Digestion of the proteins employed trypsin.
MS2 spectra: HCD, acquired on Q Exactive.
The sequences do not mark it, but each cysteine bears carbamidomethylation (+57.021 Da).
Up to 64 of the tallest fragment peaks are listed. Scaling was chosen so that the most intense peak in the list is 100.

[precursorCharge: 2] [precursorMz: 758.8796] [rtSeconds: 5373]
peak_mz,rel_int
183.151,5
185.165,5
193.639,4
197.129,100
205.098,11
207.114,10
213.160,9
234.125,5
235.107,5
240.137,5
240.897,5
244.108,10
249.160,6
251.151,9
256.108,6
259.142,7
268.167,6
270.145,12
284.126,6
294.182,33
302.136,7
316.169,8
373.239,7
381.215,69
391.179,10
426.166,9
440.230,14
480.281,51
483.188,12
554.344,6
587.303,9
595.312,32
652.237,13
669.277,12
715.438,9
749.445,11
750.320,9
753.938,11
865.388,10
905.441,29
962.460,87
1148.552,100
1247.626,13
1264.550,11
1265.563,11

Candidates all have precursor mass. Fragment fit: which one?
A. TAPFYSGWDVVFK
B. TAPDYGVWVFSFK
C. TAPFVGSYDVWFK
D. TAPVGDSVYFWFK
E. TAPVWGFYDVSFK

Option: E; peptide: TAPVWGFYDVSFK. Matched b and y ions stand at 3 for A, 4 for B, 3 for C, 4 for D and 9 for E.

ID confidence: very strong, 99%
Peak assignments: y2 294.182 | y3 381.215 | y4 480.281 | y5 595.312 | y7 905.441 | y8 962.460 | y9 1148.552 | y10 1247.626 | b3 270.145 | int PV 197.129 | int GF 205.098 | int SF-CO 207.114 | int SF 235.107 | int WG 244.108 | int APV 268.167 | int DVS-H2O 284.126 | int DVS 302.136 | int WGF 391.179 | int FYD 426.166 | int PVWG 440.230 | int GFYD 483.188 | int PVWGF 587.303